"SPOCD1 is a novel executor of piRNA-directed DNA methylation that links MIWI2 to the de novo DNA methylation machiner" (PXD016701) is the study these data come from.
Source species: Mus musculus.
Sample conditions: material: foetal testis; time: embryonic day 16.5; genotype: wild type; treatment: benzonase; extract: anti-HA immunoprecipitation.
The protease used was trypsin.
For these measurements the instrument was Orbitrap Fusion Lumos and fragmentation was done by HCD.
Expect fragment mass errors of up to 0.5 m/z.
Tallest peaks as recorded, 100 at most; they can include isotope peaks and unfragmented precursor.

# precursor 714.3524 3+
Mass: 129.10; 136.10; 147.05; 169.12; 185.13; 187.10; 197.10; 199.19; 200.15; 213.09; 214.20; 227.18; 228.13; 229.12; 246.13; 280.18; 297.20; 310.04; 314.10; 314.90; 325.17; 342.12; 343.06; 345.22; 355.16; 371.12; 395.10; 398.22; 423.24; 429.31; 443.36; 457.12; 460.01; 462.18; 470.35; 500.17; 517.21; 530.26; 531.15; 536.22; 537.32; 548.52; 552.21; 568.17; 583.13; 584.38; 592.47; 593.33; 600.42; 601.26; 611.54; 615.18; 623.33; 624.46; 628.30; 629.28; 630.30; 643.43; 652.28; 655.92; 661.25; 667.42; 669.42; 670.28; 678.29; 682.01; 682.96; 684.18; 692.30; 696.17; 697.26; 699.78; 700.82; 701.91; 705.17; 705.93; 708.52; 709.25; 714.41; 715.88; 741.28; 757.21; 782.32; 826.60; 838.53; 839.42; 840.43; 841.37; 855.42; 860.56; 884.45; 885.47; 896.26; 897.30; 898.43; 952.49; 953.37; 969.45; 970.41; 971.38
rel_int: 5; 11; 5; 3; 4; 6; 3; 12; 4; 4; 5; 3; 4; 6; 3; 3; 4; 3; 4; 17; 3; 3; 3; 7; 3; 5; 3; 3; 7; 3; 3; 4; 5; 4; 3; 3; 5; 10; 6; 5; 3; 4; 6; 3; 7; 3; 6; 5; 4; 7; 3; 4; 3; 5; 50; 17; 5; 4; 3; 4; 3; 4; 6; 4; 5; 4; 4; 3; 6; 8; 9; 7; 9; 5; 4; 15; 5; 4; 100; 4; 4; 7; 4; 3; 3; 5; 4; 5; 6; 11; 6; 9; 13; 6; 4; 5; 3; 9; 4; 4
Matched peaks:
y2: 246.13
y3: 345.22
y6: 628.30
y6(2+): 314.90
y8: 855.42
y9: 969.45
y11(2+): 623.33
b3: 310.04
b4: 423.24
b5: 536.22
b6: 667.42
b7: 782.32
b8: 839.42
b9: 896.26
b10(2+): 530.26
b13(2+): 700.82
b16(2+): 841.37
y2-18: 228.13
y2-17: 229.12
y9-17: 952.49
precursor-18(3+): 708.52
imm Y: 136.10
y6 M+1: 629.28
b9 M+1: 897.30
y9-17 M+1: 953.37
y9 M+1: 970.41
Match: DGHLLMDGGYINNLPADVAR (very strong)
Calculated monoisotopic mass: 2140.0371 Da
Mass error: -0.8 ppm
Intensity explained: 33%
Cleavages seen: 15 of 19
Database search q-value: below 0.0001
Source protein: Patatin-like phospholipase domain-containing protein 7 (Pnpla7, A2AJ88)
Measured neutral mass: 2140.035 Da